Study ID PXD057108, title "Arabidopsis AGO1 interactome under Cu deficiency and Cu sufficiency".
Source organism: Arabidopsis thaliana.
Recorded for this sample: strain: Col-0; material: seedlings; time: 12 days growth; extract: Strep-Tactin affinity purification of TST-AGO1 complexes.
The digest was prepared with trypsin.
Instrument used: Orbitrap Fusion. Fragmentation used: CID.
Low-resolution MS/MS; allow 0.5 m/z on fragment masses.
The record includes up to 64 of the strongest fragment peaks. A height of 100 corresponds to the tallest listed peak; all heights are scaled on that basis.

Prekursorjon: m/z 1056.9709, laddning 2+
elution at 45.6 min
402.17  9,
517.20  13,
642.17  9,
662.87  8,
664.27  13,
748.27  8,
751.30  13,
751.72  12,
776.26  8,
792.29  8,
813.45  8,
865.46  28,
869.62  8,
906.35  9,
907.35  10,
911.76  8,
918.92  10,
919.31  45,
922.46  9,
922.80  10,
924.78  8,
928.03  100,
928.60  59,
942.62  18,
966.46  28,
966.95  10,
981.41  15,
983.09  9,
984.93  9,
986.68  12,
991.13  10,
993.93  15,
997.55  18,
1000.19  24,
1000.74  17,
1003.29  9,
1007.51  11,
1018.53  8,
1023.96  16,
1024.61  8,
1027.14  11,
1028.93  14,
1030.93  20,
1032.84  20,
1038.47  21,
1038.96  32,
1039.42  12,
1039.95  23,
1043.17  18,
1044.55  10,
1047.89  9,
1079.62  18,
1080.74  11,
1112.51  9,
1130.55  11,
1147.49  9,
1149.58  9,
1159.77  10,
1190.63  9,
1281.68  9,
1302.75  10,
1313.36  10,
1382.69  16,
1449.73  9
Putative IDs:
1. SGNPTNC(cam)TSDITNSFDQVR 99%
Modifications: carbamidomethylation on C7
Formula: C84H133N27O35S
Theoretical neutral mass: 2111.9178 Da
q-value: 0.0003
Residues whose order the peaks leave open: S1-G2, P4-C7, Q17-R19
Marked peaks:
y16++: 928.03
b9: 919.31
y8: 966.46
y7: 865.46
y9: 1079.62
y12: 1382.69
y5: 664.27
y6: 751.30
y4: 517.20
y9 isotope: 1080.74
p-H2O++: 1047.89
y3: 402.17
y11: 1281.68
b11: 1147.49
b14: 1449.73
y17++: 984.93